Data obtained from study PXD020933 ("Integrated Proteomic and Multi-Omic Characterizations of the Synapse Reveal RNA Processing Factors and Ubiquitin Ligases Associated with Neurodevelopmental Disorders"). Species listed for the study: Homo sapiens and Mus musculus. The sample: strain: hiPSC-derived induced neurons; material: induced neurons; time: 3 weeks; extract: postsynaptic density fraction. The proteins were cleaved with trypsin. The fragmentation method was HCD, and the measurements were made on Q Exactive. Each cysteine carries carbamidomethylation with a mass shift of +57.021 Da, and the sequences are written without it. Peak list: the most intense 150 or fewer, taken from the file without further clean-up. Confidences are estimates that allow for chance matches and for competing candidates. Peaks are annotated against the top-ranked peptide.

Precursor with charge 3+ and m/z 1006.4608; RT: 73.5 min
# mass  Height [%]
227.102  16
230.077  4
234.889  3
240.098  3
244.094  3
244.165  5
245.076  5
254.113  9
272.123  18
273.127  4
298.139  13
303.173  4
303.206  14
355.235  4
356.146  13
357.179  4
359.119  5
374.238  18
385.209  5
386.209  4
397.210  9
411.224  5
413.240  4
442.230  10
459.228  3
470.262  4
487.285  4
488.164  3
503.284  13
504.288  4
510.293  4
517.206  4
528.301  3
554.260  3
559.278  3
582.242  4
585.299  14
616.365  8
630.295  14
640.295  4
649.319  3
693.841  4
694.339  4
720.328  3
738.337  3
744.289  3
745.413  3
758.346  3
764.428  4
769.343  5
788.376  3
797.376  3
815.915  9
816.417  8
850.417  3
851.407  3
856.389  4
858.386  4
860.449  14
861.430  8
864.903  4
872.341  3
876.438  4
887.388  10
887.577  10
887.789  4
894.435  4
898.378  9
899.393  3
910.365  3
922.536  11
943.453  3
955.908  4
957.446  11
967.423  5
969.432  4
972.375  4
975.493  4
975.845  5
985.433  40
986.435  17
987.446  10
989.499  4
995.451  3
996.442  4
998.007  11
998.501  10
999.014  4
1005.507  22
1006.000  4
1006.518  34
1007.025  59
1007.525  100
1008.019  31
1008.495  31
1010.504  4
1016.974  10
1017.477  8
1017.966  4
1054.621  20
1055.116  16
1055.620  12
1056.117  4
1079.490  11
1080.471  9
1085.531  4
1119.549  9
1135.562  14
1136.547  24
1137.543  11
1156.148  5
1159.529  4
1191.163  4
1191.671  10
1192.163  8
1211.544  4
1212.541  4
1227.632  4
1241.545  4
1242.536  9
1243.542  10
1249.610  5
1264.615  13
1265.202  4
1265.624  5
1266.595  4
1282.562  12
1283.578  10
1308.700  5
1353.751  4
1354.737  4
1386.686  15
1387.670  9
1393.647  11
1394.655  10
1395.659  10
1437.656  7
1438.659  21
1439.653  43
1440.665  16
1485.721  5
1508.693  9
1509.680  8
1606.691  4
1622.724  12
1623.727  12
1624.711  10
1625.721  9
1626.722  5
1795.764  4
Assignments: 303.206 = y3 +VGK | 374.238 = y4 +A | 503.284 = y5 +E | 616.365 = y6 +I | 745.413 = y7 +E | 860.449 = y8 +D | 1135.562 = y10 +QF | 1264.615 = y11 +E | 1393.647 = y12 +E | 1508.693 = y13 +D | 1622.724 = y14 +N | 1016.974 = y18^2+ | 355.235 = b3 +ILQ | 470.262 = b4 +D | 630.295 = b5 +C | 856.389 = b7 +PE | 985.433 = b8 +E | 1211.544 = b10 +PE | 1282.562 = b11 +A | 1395.659 = b12 +I | 1624.711 = b14 +ND | 989.499 = y9-H2O | 559.278 = y10-H2O^2+ | 967.423 = b8-H2O | 1606.691 = b14-H2O | 298.139 = int PEA | 356.146 = int PEE | 357.179 = int LQD | 359.119 = int NDE | 411.224 = int PEAI | 413.240 = int IEAV | 488.164 = int NDEE | 517.206 = int LQDC | 582.242 = int PEEPE | 640.295 = int PEAIND | 504.288 = y5 iso1 | 986.435 = b8 iso1 | 987.446 = b8 iso2 | 1017.477 = y18^2+ iso1 | 1212.541 = b10 iso1 | 1265.624 = y11 iso1 | 1394.655 = y12 iso1 | 1623.727 = y14 iso1 | 1625.721 = b14 iso1 | 1626.722 = b14 iso2
Best match: ILQDCPEEPEAINDEEQFDEIEAVGK
Match probability: 99%
Calculated mass: 3016.3495 Da
Backbone bonds with an ion: 18 of 25
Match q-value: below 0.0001
Protein's organism: Homo sapiens
Order not fixed by the main ion series: I1-Q3, P6-E7, P9-E10, Q17-F18, V24-K26